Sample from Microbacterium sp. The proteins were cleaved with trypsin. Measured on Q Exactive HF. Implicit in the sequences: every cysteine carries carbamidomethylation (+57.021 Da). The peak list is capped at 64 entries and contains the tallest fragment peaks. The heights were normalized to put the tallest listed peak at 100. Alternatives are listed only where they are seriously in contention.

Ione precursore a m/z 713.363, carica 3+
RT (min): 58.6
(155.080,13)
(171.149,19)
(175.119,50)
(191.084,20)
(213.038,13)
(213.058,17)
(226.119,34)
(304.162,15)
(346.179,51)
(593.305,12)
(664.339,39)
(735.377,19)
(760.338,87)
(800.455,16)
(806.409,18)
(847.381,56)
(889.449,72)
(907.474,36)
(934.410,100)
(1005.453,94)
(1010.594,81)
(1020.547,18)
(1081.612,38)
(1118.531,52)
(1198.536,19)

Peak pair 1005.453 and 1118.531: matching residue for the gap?
The distance between the peaks is 113.078, which fits the residue mass of leucine or isoleucine (L/I), 113.084.

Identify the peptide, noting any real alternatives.
HIDQVAAATLLASSPTEEER
Match probability: 99%

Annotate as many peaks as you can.
175.119 [y1+], 304.162 [y2+], 593.305 [b5+], 664.339 [b6+], 735.377 [b7+], 760.338 [y6+], 806.409 [b8+], 847.381 [y7+], 889.449 [b9-H2O+], 907.474 [b9+], 934.410 [y8+], 1005.453 [y9+], 1020.547 [b10+], 1118.531 [y10+]

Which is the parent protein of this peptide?
Phosphoenolpyruvate carboxylase (ppc, A0A4Y4BB56, Microbacterium maritypicum), residues 644 to 663 (not unique: other genes encoding it, 1).

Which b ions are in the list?
b5, b6, b7, b8, b9 and b10.

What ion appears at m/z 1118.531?
At m/z 1118.531 the ion is y10+, which denotes the last 10 residues (LASSPTEEER), charge 1+.